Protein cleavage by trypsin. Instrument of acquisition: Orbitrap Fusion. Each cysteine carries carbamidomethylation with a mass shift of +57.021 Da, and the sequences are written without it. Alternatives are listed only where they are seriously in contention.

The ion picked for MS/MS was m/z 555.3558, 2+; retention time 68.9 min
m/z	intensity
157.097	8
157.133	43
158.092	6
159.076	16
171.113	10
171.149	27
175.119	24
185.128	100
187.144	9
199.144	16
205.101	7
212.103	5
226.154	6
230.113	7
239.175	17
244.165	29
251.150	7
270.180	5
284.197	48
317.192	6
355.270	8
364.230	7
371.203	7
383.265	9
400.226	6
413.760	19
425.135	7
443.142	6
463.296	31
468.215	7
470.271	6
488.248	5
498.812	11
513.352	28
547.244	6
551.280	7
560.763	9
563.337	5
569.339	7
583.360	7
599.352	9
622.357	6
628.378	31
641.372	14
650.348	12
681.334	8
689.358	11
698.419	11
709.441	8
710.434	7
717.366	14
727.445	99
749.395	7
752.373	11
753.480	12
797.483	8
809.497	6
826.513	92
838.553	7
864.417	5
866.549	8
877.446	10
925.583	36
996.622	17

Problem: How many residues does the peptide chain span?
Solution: Peptide length = 10 residues.

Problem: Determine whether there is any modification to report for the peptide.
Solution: None to report.

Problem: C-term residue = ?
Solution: The residue is lysine (K).

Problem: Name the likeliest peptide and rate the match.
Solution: LAVVVDRLPK [99%]

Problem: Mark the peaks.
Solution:
* 157.133 = a(2)
* 171.113 = internal AV
* 171.149 = internal VV-CO
* 185.128 = b(2)
* 199.144 = internal VV
* 226.154 = y(2)-H2O
* 244.165 = y(2)
* 270.180 = internal AVV
* 284.197 = b(3)
* 355.270 = a(4)
* 364.230 = y(6)^2+
* 371.203 = internal VDR
* 383.265 = b(4)
* 413.760 = y(7)^2+
* 463.296 = y(8)^2+
* 470.271 = internal VVDR
* 498.812 = y(9)^2+
* 513.352 = y(4)
* 628.378 = y(5)
* 709.441 = y(6)-H2O
* 727.445 = y(6)
* 826.513 = y(7)
* 838.553 = a(8)
* 866.549 = b(8)
* 925.583 = y(8)
* 996.622 = y(9)

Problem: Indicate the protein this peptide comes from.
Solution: Propionate--CoA ligase (prpE, Q5LPB4, Ruegeria pomeroyi), residues 574 to 583.

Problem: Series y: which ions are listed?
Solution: y2, y4, y5, y6, y7, y8 and y9.

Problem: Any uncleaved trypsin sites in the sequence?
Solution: The missed-cleavage count is 1, with no cut after R7.

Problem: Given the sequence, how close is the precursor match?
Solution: Against the calculated m/z of 555.3557, the error is +0.2 ppm.